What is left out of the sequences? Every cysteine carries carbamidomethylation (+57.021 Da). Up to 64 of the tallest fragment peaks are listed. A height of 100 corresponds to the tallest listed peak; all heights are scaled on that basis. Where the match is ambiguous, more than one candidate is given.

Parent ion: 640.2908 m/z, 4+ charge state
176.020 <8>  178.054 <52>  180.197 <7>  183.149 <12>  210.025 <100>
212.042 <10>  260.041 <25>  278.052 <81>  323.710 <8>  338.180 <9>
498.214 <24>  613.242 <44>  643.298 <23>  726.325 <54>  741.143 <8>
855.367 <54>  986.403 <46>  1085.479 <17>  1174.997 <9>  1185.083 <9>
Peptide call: YARDHCM(+15.99)AGKGPIVMELDCYR [0.90]
Bond coverage: 8 of 20 | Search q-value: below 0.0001 | From protein: pyruvate dehydrogenase (acetyl-transferring) (LtaPh_1813400, A0A640KF87) | Protein positions: 259-279 | Species: Leishmania tarentolae | Precursor neutral mass: 2557.134 Da | Stretches of unproven order: Y1-H5, C6-I13, Y20-R21
Matched peaks:
m/z 855.367: y6
m/z 726.325: y5
m/z 986.403: y7
m/z 613.242: y4
m/z 498.214: y3
m/z 643.298: b5
m/z 1085.479: y8
m/z 338.180: y2

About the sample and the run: Organisms in this study: Leishmania tarentolae and Trypanosoma cruzi cruzi. Protease: trypsin. Recorded on Q Exactive.